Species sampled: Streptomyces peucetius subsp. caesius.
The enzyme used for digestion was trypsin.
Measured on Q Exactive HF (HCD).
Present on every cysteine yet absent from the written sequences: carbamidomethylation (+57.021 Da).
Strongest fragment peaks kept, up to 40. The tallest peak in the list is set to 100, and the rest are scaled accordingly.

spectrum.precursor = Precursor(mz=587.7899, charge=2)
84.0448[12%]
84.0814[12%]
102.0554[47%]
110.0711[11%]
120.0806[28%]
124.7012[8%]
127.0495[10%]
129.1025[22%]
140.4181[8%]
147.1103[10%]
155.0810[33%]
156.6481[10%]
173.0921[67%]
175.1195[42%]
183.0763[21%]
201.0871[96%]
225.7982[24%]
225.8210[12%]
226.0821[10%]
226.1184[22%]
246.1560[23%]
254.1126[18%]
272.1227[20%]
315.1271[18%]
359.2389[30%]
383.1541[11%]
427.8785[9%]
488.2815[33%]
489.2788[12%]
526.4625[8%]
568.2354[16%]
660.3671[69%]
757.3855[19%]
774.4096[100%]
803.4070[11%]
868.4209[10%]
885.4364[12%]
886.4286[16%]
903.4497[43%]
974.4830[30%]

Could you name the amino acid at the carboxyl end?
R, arginine.

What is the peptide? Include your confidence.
{"EAAENATELAR": "high, 99%"}

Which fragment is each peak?
imm(E-H2O) = 84.04, a1 = 102.06, a2 = 173.09, y1 = 175.12, b2-H2O = 183.08, b2 = 201.09, y2 = 246.16, b3-H2O = 254.11, b3 = 272.12, AEN internal = 315.13, y3 = 359.24, b4-H2O = 383.15, y4 = 488.28, b6-H2O = 568.24, y6 = 660.37, y7-NH3 = 757.39, y7 = 774.41, y8-H2O = 885.44, y8-NH3 = 886.43, y8 = 903.45, y9 = 974.48

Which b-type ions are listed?
b2 and b3.

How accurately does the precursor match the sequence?
The calculated value is m/z 587.7886, and the resulting error is +2.3 ppm.